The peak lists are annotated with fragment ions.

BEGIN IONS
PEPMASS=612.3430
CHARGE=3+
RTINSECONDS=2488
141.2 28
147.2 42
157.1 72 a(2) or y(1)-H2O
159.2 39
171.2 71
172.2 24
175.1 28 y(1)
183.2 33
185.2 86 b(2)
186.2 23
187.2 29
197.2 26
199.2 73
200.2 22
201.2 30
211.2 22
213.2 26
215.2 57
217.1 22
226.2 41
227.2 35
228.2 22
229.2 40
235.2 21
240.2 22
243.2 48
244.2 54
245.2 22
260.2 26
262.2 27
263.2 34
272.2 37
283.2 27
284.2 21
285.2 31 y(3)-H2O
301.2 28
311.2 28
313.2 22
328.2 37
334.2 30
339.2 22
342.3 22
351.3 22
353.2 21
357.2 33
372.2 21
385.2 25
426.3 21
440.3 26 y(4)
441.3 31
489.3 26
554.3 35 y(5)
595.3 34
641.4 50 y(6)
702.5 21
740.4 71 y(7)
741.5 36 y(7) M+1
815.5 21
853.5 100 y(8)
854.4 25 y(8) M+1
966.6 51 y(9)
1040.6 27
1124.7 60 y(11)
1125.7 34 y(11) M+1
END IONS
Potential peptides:
#1 LAIENGISAIIVSNHGAR - 0.99
Modifications: none; Formula: C79H135N25O25; Mass error: +0.6 ppm; Share of listed intensity explained: 31%; Bond coverage: 9 of 17; From protein: (S)-2-hydroxy-acid oxidase (552771, A0A7M7GTY1); Protein positions: 244-261; Taxon: Apis mellifera; Precursor neutral mass: 1834.007 Da; Stretches of unproven order: L1-A2, I3-I7, S8-A9, H15-A17

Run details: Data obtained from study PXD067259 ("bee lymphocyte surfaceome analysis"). Species sampled: Apis mellifera. Conditions of this sample: material: hemocytes; extract: cell-surface tryptic shaving peptides. The sample was digested using trypsin. Recorded with HCD fragmentation (instrument: Orbitrap Exploris 240). Fragment masses are of low resolution, good to about 0.5 m/z.